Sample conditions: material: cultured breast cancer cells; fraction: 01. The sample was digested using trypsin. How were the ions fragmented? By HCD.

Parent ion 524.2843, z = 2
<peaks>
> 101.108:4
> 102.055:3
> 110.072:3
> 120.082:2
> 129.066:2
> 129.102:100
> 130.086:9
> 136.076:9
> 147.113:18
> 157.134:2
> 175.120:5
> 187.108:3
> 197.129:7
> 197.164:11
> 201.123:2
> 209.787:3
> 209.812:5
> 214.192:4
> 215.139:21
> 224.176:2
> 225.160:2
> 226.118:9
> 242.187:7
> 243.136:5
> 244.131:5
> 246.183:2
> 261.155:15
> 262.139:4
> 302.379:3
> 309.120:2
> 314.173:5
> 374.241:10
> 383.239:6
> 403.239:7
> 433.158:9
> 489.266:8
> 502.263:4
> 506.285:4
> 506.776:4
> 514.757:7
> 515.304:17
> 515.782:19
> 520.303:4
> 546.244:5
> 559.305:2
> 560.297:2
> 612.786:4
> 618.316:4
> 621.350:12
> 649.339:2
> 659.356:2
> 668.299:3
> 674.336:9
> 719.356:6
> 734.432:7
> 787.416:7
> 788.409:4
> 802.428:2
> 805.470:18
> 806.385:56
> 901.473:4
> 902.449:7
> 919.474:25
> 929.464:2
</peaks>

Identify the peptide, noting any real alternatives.
KISTEDINK (probable, 90%)

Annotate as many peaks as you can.
a1 101.108; imm(E) 102.055; y1-H2O 129.102; y1-NH3 130.086; y1 147.113; internal IS 201.123; a2 214.192; b2-H2O 224.176; b2-NH3 225.160; b2 242.187; y2-NH3 244.131; y2 261.155; y3 374.241; internal STED 433.158; y4 489.266; prec-NH3++ 515.782; b5 559.305; y5 618.316; b6 674.336; y6 719.356; b7 787.416; y7 806.385; b8 901.473; y8-NH3 902.449; y8 919.474